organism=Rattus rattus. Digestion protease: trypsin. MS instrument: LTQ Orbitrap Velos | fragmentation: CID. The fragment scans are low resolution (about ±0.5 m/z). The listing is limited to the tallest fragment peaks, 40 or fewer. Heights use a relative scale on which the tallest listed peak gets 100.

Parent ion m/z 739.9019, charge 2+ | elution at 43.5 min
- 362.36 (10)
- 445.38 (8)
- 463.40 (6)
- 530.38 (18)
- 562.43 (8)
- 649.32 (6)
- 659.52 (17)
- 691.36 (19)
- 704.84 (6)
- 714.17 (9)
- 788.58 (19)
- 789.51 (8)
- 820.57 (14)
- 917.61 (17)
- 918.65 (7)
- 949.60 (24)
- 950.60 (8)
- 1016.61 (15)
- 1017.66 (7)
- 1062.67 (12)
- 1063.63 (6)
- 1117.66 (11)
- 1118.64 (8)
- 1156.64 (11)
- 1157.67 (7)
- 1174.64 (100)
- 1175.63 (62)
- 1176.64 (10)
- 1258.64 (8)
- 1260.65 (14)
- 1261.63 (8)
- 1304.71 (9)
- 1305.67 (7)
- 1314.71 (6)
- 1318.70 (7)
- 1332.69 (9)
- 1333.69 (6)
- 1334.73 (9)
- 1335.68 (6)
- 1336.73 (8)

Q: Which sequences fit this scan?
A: [+304.2054]-GTVEEEIIER, near certain, 99%

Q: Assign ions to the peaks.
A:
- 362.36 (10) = b1
- 445.38 (8) = b2-H2O
- 463.40 (6) = b2
- 530.38 (18) = y4
- 562.43 (8) = b3
- 649.32 (6) = unassigned
- 659.52 (17) = y5
- 691.36 (19) = b4
- 704.84 (6) = unassigned
- 714.17 (9) = unassigned
- 788.58 (19) = y6
- 789.51 (8) = y6 M+1
- 820.57 (14) = b5
- 917.61 (17) = y7
- 918.65 (7) = y7 M+1
- 949.60 (24) = b6
- 950.60 (8) = b6 M+1
- 1016.61 (15) = y8
- 1017.66 (7) = y8 M+1
- 1062.67 (12) = b7
- 1063.63 (6) = b7 M+1
- 1117.66 (11) = y9
- 1118.64 (8) = y9 M+1
- 1156.64 (11) = unassigned
- 1157.67 (7) = unassigned
- 1174.64 (100) = unassigned
- 1175.63 (62) = unassigned
- 1176.64 (10) = unassigned
- 1258.64 (8) = unassigned
- 1260.65 (14) = unassigned
- 1261.63 (8) = unassigned
- 1304.71 (9) = b9
- 1305.67 (7) = b9 M+1
- 1314.71 (6) = unassigned
- 1318.70 (7) = unassigned
- 1332.69 (9) = unassigned
- 1333.69 (6) = unassigned
- 1334.73 (9) = unassigned
- 1335.68 (6) = unassigned
- 1336.73 (8) = unassigned

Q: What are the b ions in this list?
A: b1, b2, b3, b4, b5, b6, b7 and b9.

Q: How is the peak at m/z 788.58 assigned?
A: What appears at m/z 788.58 is y6, namely the last 6 residues (EEIIER), charge 1+.

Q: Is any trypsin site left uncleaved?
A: Missed sites: 0.

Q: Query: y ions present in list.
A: y4, y5, y6, y7, y8 and y9.